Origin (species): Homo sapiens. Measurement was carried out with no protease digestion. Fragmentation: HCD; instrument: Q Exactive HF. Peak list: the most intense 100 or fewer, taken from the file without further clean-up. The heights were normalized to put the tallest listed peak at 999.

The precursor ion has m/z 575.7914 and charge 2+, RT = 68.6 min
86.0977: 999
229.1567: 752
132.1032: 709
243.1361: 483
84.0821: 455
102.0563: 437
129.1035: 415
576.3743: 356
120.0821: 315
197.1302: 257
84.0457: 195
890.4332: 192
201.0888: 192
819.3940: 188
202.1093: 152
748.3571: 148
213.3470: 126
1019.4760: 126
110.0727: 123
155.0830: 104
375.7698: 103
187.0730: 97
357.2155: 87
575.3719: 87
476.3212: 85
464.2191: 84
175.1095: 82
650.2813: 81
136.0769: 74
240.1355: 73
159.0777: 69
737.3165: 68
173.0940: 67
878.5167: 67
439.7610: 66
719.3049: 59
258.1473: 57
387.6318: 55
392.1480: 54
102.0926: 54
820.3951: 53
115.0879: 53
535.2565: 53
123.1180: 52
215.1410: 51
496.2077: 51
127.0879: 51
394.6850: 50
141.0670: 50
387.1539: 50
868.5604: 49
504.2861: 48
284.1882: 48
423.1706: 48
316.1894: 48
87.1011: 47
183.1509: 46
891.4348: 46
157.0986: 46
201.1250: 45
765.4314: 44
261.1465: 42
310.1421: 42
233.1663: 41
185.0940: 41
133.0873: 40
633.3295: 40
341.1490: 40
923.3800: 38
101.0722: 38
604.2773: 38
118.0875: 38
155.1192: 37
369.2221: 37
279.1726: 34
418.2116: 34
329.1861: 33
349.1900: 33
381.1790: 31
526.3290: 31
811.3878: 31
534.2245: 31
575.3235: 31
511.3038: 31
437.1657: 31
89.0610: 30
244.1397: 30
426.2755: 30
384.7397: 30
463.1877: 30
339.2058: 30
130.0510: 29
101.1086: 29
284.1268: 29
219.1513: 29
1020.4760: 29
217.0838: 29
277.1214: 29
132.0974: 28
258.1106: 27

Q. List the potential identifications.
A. KEVFEDAAEI 99%

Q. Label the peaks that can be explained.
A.
ion	m/z
imm E-H2O	84.0457
imm K-NH3	84.0821
imm L/I	86.0977
imm L/I M+1	87.1011
a1	101.1086
imm E	102.0563
imm F	120.0821
y1	132.1032
b2-H2O	240.1355
y2-H2O	243.1361
y2-H2O M+1	244.1397
DAA internal	258.1106
b2	258.1473
y2	261.1465
b3-H2O	339.2058
b3	357.2155
EDAA internal	387.1539
FED internal	392.1480
FEDA internal	463.1877
b4	504.2861
b5	633.3295
b6	748.3571
b7	819.3940
b7 M+1	820.3951
b8	890.4332
b8 M+1	891.4348
b9	1019.4760
b9 M+1	1020.4760

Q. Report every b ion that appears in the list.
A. b2, b3, b4, b5, b6, b7, b8 and b9.

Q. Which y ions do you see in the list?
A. y1 and y2.

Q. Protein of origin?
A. Nucleolin (NCL, P19338), residues 410 to 419.

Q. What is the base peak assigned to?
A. Assignment for m/z 86.0977: imm L/I, i.e. the immonium ion of leucine or isoleucine.